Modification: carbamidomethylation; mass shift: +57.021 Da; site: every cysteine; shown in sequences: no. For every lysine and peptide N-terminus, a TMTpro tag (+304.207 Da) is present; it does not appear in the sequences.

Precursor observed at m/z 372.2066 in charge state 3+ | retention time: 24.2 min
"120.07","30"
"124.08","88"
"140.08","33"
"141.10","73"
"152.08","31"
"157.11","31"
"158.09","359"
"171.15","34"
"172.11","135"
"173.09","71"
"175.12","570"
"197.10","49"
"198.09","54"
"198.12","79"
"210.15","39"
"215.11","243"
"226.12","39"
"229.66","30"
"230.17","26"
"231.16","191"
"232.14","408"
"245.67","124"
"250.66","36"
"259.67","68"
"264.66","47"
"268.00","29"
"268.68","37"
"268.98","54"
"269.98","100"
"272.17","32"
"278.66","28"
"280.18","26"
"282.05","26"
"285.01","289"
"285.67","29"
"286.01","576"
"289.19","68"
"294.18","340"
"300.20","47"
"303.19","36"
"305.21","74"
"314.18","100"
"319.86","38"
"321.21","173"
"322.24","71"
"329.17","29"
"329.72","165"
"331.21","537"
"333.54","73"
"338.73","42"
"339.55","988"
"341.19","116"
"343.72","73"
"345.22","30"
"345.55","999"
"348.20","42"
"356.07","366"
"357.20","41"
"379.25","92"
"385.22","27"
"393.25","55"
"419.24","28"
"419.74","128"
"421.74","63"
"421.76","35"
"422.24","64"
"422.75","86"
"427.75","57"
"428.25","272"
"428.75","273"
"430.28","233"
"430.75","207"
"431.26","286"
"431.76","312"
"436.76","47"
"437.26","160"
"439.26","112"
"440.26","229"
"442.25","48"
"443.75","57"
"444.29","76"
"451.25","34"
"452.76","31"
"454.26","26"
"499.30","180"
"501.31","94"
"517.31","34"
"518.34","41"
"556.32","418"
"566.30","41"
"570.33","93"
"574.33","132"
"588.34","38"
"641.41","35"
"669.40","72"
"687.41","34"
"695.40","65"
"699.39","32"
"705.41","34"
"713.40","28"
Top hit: RGS[Phospho]VVGR
How sure: firm
PTMs: phosphorylation on S3
Precursor mass error: -0.1 ppm
Backbone bonds with an ion: 6 of 6
Residues the ladder does not order: none
Ion assignments: 157.11 [y(1)-H2O]; 158.09 [y(1)-NH3]; 175.12 [y(1)]; 215.11 [y(2)-NH3]; 231.16 [b(1)^2+]; 232.14 [y(2)]; 259.67 [b(2)^2+]; 278.66 [y(6)-H3PO4^2+]; 294.18 [b(3)-H3PO4^2+]; 305.21 [whole tag]; 314.18 [y(3)-NH3]; 331.21 [y(3)]; 339.55 [parent-H3PO4^3+]; 343.72 [b(4)-H3PO4^2+]; 393.25 [b(5)-H3PO4^2+]; 421.76 [b(6)-H3PO4^2+]; 430.28 [y(4)]; 499.30 [y(5)-H3PO4]; 501.31 [b(2)-NH3]; 518.34 [b(2)]; 556.32 [y(6)-H3PO4]

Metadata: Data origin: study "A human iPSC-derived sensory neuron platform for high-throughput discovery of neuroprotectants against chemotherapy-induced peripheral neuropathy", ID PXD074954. Organism of origin: Homo sapiens. Conditions of this sample: run type: fraction series; extract: Fe-NTA phosphopeptide enrichment; fraction: 11. Protease for the digest: trypsin. Fragment spectra were generated by HCD and measured on Orbitrap Ascend.